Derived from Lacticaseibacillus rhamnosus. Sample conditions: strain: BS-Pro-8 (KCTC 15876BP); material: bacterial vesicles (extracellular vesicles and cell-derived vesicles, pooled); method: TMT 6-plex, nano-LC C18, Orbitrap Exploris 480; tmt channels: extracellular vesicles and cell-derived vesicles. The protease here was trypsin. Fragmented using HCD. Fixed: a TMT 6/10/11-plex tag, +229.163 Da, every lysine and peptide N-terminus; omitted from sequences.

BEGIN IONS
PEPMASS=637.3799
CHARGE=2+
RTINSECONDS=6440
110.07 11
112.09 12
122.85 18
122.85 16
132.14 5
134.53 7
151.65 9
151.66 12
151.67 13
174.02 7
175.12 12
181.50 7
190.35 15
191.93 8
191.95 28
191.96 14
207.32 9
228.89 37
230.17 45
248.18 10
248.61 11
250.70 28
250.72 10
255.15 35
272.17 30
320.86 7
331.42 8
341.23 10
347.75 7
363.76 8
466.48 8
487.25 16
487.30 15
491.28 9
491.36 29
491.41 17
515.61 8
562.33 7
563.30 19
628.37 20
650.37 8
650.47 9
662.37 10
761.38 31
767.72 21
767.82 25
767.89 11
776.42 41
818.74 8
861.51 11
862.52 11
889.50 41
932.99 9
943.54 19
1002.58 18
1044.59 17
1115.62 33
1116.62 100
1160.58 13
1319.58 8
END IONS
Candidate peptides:
* TTMVNLIPR (almost certain, 99%)
Theoretical neutral mass: 1272.7427 Da
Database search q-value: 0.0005
Neutral mass: 1272.745 Da
Stretches of unproven order: T2-M3
Interpreted peaks:
112.09	imm. R-NH3
175.12	y(1)
230.17	intact tag
255.15	y(2)-NH3
272.17	y(2)
563.30	b(3)
628.37	precursor-H2O++
662.37	b(4)
776.42	b(5)
861.51	a(6)
862.52	a(6) isotope
889.50	b(6)
943.54	y(8)
1002.58	b(7)